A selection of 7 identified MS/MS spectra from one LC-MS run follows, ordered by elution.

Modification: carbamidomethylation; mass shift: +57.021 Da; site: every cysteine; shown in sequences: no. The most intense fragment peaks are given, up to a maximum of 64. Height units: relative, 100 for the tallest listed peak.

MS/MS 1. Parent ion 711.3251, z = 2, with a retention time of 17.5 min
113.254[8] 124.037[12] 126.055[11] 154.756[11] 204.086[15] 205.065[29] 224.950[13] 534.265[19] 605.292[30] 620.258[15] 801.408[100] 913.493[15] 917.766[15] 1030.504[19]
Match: GM[Oxidation]GETQPVADNGTK at M+1
Confidence: 0.85
Matched intensity: 57% | Order taken from the database: G1-M2, G3-E4, T5-Q6, P7-V8, A9-K14
Peak assignments: {"205.065": "b2", "605.292": "y6", "801.408": "y8", "1030.504": "y10"}

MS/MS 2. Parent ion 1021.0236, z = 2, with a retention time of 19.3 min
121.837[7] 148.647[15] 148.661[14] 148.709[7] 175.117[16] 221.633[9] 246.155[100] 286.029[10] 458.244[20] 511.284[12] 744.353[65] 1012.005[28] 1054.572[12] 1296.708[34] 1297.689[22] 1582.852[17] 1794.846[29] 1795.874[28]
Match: IREETDGGKPTVVAEPDAR at M+1
Confidence: 0.90
Matched intensity: 62% | Order taken from the database: I1-D6, G7-K9, P10-E15, P16-D17
Peak assignments: {"175.117": "y1", "246.155": "y2", "458.244": "y4", "744.353": "b6", "1012.005": "precursor-NH3++", "1054.572": "y10", "1296.708": "y13"}

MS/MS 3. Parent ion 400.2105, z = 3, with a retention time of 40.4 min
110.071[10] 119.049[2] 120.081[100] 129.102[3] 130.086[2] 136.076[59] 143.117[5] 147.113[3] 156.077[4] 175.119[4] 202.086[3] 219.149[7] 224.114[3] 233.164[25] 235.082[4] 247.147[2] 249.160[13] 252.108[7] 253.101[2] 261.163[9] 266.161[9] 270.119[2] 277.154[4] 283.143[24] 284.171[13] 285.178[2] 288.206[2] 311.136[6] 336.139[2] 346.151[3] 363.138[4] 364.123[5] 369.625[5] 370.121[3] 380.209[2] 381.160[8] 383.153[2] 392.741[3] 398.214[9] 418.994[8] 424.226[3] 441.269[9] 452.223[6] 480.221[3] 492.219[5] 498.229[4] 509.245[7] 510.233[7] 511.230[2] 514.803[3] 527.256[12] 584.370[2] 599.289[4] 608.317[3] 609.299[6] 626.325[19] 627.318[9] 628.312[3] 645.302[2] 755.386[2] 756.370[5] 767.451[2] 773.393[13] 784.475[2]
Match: FLYFVENHK at M+2
Confidence: 0.99
Matched intensity: 68% | Order taken from the database: F1-L2
Peak assignments: {"110.071": "immonium H", "120.081": "immonium F", "129.102": "y1-H2O", "130.086": "y1-NH3", "136.076": "immonium Y", "147.113": "y1", "224.114": "internal NH-CO", "233.164": "a2", "249.160": "internal LY-CO", "252.108": "internal NH", "261.163": "b2", "266.161": "y2-H2O", "277.154": "internal LY", "284.171": "y2", "398.214": "y3", "424.226": "b3", "480.221": "internal VENH", "509.245": "y4-H2O", "510.233": "y4-NH3", "527.256": "y4", "608.317": "y5-H2O", "609.299": "y5-NH3", "626.325": "y5", "755.386": "y6-H2O", "756.370": "y6-NH3", "773.393": "y6"}

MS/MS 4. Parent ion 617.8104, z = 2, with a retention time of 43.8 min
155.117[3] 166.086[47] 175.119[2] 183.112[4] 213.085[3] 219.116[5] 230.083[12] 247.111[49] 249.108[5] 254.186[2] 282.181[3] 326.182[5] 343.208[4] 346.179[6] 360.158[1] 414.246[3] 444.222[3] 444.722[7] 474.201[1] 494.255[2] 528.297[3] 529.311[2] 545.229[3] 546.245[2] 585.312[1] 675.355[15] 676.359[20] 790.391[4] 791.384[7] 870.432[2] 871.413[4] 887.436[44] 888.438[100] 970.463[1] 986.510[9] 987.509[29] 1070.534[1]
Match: VM[Oxidation]VPDFNAPAR at M+2
Confidence: 0.99
Matched intensity: 76% | Order taken from the database: V1-M2, F6-N7, P9-A10
Peak assignments: {"175.119": "y1", "183.112": "b2-CH4SO", "219.116": "a2", "247.111": "b2", "282.181": "b3-CH4SO", "326.182": "y3-NH3", "343.208": "y3", "346.179": "b3", "360.158": "internal PDF", "414.246": "y4", "444.222": "y8++", "444.722": "y8++ M+1", "474.201": "internal PDFN", "675.355": "y6", "676.359": "y6 M+1", "790.391": "y7", "887.436": "y8", "888.438": "y8 M+1", "986.510": "y9", "987.509": "y9 M+1"}

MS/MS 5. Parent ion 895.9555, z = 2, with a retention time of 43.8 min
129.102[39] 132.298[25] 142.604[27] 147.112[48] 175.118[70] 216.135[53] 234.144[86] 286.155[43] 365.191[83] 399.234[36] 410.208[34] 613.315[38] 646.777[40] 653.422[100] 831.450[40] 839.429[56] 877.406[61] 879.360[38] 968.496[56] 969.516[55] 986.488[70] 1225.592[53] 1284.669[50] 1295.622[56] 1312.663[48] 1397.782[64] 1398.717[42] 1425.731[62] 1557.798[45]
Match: ERIPETLEQESIMSK at M+1
Confidence: 0.99
Matched intensity: 46% | Order taken from the database: E1-R2, P4-E8, Q9-E10
Peak assignments: {"129.102": "y1-H2O", "147.112": "y1", "216.135": "y2-H2O", "234.144": "y2", "286.155": "b2", "365.191": "y3", "399.234": "b3", "613.315": "b10++", "968.496": "b8", "1225.592": "b10", "1295.622": "b11-NH3", "1312.663": "b11", "1425.731": "b12"}

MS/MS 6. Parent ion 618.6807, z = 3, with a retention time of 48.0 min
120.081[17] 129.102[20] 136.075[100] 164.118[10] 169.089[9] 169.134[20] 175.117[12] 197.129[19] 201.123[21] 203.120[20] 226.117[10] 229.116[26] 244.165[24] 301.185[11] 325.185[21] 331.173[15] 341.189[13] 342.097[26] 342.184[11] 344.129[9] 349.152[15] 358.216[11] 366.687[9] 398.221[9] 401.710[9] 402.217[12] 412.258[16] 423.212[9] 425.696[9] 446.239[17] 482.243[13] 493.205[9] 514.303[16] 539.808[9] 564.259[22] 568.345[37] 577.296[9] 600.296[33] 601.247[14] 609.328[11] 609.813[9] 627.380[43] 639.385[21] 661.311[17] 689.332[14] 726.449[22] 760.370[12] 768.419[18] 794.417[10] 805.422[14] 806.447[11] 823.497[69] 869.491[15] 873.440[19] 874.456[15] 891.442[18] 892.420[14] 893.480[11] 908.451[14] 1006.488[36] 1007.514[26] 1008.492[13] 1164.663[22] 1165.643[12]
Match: YGQVNKPMLPVIVNGPK
Confidence: 0.99
Matched intensity: 33% | Order taken from the database: Y1-Q3, V4-K6, P7-L9, V13-N14, P16-K17
Peak assignments: {"129.102": "y1-H2O", "136.075": "immonium Y", "244.165": "y2", "301.185": "y3", "342.184": "internal PML", "349.152": "b3", "412.258": "y8++", "514.303": "y5", "627.380": "y6", "726.449": "y7", "768.419": "b14-H2O++", "823.497": "y8", "1164.663": "y11"}

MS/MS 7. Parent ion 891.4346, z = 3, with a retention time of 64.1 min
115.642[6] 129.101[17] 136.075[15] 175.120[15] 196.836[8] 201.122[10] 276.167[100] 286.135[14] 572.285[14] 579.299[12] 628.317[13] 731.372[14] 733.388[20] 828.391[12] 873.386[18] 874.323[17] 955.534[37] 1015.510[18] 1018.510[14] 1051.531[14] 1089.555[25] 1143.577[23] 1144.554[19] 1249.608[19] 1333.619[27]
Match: LGDGLDALEYYKEDAGVEKDVDTR at M+1
Confidence: 0.90
Matched intensity: 52% | Order taken from the database: L1-D3, G4-A7, L8-Y11, E13-D14, G16-E18, K19-D22
Peak assignments: {"136.075": "immonium Y", "175.120": "y1", "276.167": "y2", "286.135": "b3", "731.372": "y13++", "733.388": "y6", "1015.510": "y17++", "1018.510": "y9", "1089.555": "y10", "1333.619": "y12"}

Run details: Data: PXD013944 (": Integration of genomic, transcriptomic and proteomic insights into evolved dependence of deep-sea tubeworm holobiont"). Metaproteomic profiling of the symbiont-bearing trophosome of a methane-seep tubeworm, integrated with symbiont genome and holobiont transcriptome data, to study host-symbiont interdependence. Trophosome tissue from three individuals served as replicates; there are no experimental treatment groups. Trophosome proteins extracted, separated by SDS-PAGE, in-gel trypsin digested; LC-MS/MS on LTQ Orbitrap; Mascot search against host and symbiont databases, emPAI quantitation. Recorded for this sample: organism: Paraescarpia echinospica with endosymbiont; material: trophosome; setting: deep-sea cold seep. The enzyme used for digestion was trypsin. The instrument in this experiment was LTQ Orbitrap.